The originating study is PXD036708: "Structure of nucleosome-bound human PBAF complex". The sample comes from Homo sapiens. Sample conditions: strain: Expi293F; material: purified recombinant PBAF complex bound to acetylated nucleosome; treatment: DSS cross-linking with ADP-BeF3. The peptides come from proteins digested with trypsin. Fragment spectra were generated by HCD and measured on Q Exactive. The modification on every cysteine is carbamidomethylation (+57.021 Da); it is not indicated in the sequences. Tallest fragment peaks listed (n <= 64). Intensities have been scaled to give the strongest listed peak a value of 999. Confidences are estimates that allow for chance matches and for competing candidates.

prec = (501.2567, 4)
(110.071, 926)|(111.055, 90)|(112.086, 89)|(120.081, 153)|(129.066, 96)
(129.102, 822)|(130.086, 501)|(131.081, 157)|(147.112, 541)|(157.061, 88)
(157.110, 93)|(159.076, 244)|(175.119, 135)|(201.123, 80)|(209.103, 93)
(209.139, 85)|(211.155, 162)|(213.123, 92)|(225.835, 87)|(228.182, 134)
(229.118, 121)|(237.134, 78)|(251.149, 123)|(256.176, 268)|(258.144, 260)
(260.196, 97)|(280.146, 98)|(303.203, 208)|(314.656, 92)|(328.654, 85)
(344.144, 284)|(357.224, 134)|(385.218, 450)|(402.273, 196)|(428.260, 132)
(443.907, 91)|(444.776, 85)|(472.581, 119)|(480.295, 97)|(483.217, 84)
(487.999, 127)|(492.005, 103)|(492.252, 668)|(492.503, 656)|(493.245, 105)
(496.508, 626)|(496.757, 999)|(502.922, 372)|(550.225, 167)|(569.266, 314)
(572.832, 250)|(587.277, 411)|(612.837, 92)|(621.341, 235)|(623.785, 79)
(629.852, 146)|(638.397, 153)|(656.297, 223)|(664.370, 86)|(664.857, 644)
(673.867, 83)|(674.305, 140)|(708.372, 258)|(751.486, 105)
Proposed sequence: RVEDSSSN(-17.03)GQAHIHVVGVK - 0.70
Precursor neutral mass: 2000.998 Da
Assignments: y1 (147.112), y3 (303.203), y4 (402.273), y6 (638.397), y7 (751.486), y8^2+ (444.776), y9^2+ (480.295), y11^2+ (572.832), y12^2+ (621.341), y13^2+ (664.857), y14^2+ (708.372), y14^3+ (472.581), b2 (256.176), b3 (385.218), b5 (587.277), b6 (674.305), y1-18 (129.102), y1-17 (130.086), b2-17^2+ (120.081), b4-17 (483.217), b5-18 (569.266), b6-18 (656.297), b6-18^2+ (328.654), a2 (228.182), a3 (357.224), precursor-18^4+ (496.757), internal-VE-28 (201.123), internal-AH (209.103), internal-HV-28 (209.139), internal-VE (229.118), internal-HV (237.134), internal-HI (251.149), internal-VED (344.144), imm H (110.071), imm R-17 (112.086)